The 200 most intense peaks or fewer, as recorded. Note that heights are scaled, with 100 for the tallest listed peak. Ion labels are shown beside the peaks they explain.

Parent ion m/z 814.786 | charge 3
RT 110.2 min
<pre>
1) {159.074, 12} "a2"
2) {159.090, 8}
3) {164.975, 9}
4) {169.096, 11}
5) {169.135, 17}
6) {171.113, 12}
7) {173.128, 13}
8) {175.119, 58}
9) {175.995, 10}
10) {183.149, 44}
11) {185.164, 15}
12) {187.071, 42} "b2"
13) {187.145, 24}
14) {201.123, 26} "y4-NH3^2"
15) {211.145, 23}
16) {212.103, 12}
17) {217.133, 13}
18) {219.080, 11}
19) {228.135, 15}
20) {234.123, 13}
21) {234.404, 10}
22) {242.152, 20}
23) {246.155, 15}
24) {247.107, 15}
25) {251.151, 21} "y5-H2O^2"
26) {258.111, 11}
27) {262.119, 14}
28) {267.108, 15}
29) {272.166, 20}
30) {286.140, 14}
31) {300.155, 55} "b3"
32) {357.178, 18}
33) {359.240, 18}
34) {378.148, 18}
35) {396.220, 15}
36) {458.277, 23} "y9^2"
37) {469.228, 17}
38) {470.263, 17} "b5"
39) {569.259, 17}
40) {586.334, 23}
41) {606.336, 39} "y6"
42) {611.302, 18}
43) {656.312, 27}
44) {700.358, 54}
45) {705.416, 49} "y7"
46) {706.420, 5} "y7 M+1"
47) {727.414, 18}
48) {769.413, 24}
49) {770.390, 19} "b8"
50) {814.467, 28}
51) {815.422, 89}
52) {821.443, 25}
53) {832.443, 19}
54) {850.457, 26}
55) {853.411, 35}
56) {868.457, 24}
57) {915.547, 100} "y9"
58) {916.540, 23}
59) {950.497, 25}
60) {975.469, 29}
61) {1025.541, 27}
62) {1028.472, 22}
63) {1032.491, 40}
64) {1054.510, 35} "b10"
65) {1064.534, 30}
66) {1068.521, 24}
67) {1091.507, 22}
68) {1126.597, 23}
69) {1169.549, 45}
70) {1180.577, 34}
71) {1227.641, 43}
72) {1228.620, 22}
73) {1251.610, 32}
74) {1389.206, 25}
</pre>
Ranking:
- DALVAVSNHFLVNFPIVSTATVK [good]
Modified residues: none
Elemental formula: C113H180N28O32
Calculated mass: 2441.3318 Da
Intensity explained: 24%
Measured neutral mass: 2441.336 Da
Order not shown by the fragments: D1-A2, V4-A5, V6-N8, H9-F10, L11-F14, P15-I16, S18-K23

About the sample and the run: Experimental condition: organism: Cuerna striata; material: spermatostyles (pooled from several males); extract: SDS-PAGE gel slice, in-gel tryptic digest; fraction: gel slice 3. The protein sample was treated with trypsin for digestion. Instrument of acquisition: Orbitrap Fusion Lumos.